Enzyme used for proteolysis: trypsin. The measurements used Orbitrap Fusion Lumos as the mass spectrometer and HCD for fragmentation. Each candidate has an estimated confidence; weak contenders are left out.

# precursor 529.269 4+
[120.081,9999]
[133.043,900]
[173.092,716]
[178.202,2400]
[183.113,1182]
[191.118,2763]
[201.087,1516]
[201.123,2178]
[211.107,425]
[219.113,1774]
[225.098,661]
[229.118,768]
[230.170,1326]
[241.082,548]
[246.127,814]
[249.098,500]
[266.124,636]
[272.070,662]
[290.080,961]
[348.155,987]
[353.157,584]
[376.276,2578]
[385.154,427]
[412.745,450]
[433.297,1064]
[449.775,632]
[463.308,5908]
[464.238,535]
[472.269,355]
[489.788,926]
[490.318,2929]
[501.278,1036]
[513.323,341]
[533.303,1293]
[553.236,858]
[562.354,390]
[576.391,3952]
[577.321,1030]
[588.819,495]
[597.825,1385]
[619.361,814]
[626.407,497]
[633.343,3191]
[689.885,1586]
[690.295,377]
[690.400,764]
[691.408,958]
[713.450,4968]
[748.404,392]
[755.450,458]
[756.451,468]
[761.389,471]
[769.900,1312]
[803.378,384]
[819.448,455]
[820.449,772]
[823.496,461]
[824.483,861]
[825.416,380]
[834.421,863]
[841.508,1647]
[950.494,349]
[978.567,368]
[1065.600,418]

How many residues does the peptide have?
16 residues in total.

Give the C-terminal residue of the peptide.
K, that is, lysine.

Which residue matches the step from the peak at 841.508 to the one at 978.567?
Measured gap 137.059 versus residue mass 137.059: a match to histidine (H).

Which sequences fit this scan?
FAEVEC(+57.02)LAESHQHLSK(+229.16) (confidence 99%)

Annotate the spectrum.
- F immonium, 120.081
- y2, 463.308
- y4, 713.450
- y3, 576.391
- y9(2+), 633.343
- a2, 191.118
- y1, 376.276
- int(LS), 201.123
- b2, 219.113
- y5, 841.508
- y10(2+), 689.885
- int(AE), 201.087
- y8(2+), 597.825
- intact tag, 230.170
- y11(2+), 769.900
- y7(2+), 533.303
- int(LS-H2O), 183.113
- b3, 348.155
- int(EC(+57.02)), 290.080
- y6(2+), 489.788
- C(cam) immonium, 133.043
- y12(2+), 834.421
- y5-NH3, 824.483
- int(EV), 229.118
- int(AE-CO), 173.092
- int(EC(+57.02)-H2O), 272.070
- int(SH), 225.098
- int(HQ), 266.124
- int(SHQ), 353.157
- y8-H2O(2+), 588.819
- y11-NH3(2+), 761.389
- y5-H2O, 823.496
- y5-NH3(2+), 412.745
- int(EV-H2O), 211.107
- y7, 1065.600
- y12-H2O(2+), 825.416
- y6, 978.567

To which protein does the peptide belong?
Chromodomain-helicase-DNA-binding protein 4 (Chd4, Q6PDQ2), residues 1825 to 1840.

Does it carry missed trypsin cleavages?
No missed sites.